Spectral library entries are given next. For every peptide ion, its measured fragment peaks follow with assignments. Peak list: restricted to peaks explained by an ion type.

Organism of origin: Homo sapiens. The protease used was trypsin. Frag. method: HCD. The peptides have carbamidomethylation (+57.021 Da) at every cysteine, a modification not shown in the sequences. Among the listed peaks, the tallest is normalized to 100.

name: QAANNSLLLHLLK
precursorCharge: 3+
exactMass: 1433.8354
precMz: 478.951
peaks:
- [101.071, 15, "a1"]
- [110.071, 45, "imm H"]
- [129.102, 33, "y1-18"]
- [130.086, 21, "y1-17"]
- [147.112, 34, "y1"]
- [172.107, 18, "a2"]
- [173.127, 19, "internal SL-28"]
- [183.076, 19, "b2-17"]
- [186.087, 22, "internal AN"]
- [200.102, 13, "b2"]
- [201.122, 10, "internal SL"]
- [223.154, 11, "internal LH-28"]
- [251.149, 48, "internal LH"]
- [254.113, 14, "b3-17"]
- [255.672, 10, "y4^2"]
- [260.195, 19, "y2"]
- [364.232, 86, "internal LLH"]
- [367.171, 29, "b4-18"]
- [368.755, 17, "y6^2"]
- [373.277, 28, "y3"]
- [468.813, 11, "y8^2"]
- [469.317, 12, "y8^2 M+1"]
- [472.946, 10, "parent-18^3"]
- [477.317, 46, "internal LLLH"]
- [481.211, 35, "b5-18"]
- [510.337, 52, "y4"]
- [522.779, 14, "b10-18^2"]
- [568.244, 60, "b6-18"]
- [623.420, 65, "y5"]
- [681.323, 30, "b7-18"]
- [736.503, 100, "y6"]
- [849.587, 27, "y7"]
- [907.490, 15, "b9-18"]
Confidence in the match: confident